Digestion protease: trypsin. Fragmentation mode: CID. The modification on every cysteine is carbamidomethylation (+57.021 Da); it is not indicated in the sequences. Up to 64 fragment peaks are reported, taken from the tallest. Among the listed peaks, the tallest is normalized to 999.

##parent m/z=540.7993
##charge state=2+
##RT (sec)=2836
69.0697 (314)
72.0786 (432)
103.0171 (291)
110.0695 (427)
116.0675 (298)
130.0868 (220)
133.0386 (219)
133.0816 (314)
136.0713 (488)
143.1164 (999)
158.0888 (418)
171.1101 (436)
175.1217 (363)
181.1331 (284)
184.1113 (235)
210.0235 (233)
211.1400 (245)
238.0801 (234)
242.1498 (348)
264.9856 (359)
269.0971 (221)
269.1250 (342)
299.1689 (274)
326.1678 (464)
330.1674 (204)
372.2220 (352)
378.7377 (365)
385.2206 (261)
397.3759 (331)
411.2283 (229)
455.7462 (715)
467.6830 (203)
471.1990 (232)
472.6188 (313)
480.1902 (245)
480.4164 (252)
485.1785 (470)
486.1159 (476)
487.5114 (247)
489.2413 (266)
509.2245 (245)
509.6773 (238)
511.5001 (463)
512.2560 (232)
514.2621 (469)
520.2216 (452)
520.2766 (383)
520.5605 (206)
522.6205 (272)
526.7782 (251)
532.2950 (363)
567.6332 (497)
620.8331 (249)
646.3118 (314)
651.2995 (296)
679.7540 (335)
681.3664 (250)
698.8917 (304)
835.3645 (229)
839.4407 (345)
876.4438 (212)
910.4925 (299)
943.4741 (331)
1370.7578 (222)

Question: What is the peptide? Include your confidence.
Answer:
* GIAGTAHNALR, probable, 95%

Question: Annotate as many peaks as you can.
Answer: 110.0695 = immonium H, 143.1164 = a2, 171.1101 = b2, 175.1217 = y1, 242.1498 = b3, 299.1689 = b4, 411.2283 = y8-18^2, 455.7462 = y9^2, 532.2950 = prec-17^2, 681.3664 = y6, 839.4407 = y8, 910.4925 = y9

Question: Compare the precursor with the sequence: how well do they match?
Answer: The theoretical value, m/z 540.7991, yields a relative error of +0.4 ppm.

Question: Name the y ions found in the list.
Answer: y1, y6, y8 and y9.

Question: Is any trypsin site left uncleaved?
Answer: No site was missed.